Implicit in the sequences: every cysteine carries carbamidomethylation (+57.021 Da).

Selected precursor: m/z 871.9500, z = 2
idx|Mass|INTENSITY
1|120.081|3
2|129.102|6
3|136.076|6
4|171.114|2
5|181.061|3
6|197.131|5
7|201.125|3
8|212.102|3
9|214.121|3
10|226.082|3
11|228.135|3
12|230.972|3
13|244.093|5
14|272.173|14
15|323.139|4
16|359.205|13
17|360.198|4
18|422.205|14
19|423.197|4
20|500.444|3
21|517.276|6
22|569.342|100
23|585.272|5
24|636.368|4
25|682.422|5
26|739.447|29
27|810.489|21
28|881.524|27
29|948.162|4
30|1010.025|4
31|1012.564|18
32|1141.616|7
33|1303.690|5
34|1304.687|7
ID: Q(+0.98)NPVYQMAAGLPLSPR (prob. 75%) or QN(+0.98)PVYQMAAGLPLSPR (prob. 20%)
The doubt is over which residue is modified.
From protein: Disabled homolog 2-interacting protein (DAB2IP, Q5VWQ8)
Location: 829-844
Protein's organism: Homo sapiens
Peak labels (best match):
569.342 y5
739.447 y7
881.524 y9
810.489 y8
1012.564 y10
272.173 y2
422.205 b4-H2O
359.205 y3
1304.687 y12+i
136.076 imm. Y
244.093 b2
585.272 b5-H2O
1303.690 y12
682.422 y6
197.131 internal PV
323.139 b3-H2O
226.082 b2-H2O
201.125 internal LS
212.102 internal NP
171.114 internal GL

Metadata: Taxon: Homo sapiens. Fragmentation | HCD.